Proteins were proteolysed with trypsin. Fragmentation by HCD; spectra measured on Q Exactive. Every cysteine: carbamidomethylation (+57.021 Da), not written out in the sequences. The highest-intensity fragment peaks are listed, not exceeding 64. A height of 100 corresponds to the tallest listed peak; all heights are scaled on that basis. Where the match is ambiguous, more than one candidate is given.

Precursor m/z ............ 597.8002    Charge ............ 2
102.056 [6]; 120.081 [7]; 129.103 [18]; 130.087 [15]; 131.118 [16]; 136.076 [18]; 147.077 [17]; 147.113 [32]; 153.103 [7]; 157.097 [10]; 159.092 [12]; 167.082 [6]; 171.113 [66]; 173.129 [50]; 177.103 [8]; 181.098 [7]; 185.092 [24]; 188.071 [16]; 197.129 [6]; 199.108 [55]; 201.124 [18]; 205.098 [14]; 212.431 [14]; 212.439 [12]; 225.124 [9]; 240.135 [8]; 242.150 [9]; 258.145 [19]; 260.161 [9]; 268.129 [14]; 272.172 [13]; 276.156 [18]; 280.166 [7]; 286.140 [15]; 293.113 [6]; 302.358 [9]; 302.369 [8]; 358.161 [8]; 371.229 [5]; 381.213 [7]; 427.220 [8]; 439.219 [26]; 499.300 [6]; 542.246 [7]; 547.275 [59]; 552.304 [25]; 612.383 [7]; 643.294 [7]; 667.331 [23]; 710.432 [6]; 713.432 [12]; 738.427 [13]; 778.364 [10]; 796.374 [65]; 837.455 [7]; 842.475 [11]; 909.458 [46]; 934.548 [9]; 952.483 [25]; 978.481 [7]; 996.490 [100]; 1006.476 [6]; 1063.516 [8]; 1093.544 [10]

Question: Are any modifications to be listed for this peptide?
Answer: No reportable modification.

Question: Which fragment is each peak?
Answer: y1+ +K 147.11 | y2+ +E 276.16 | y3+ +Y 439.22 | y4+ +L 552.30 | y5+ +D 667.33 | y6+ +E 796.37 | y7+ +I 909.46 | y8+ +S 996.49 | y9+ +P 1093.54 | y9++ 547.28 | b2+ +TP 199.11 | b3+ +S 286.14 | b6+ +IED 643.29 | y1-H2O+ 129.10 | y1-NH3+ 130.09 | y6-H2O+ 778.36 | y8-H2O+ 978.48 | b2-H2O+ 181.10 | b3-H2O+ 268.13 | b4-H2O+ 381.21 | a2+ 171.11 | a3+ 258.15 | internal PS-CO 157.10 | internal PS-H2O 167.08 | internal SI-CO 173.13 | internal PS 185.09 | internal SI 201.12 | internal YE 293.11 | internal IED 358.16 | internal PSIE 427.22 | internal PSIED 542.25 | Imm-E 102.06 | Imm-Y 136.08

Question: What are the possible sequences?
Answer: TPSIEDLYEK
How sure: 99%

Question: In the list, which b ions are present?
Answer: b2, b3 and b6.

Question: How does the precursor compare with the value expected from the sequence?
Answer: Calculated m/z 597.7981 implies an error of +3.6 ppm.

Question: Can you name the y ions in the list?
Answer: y1, y2, y3, y4, y5, y6, y7, y8 and y9.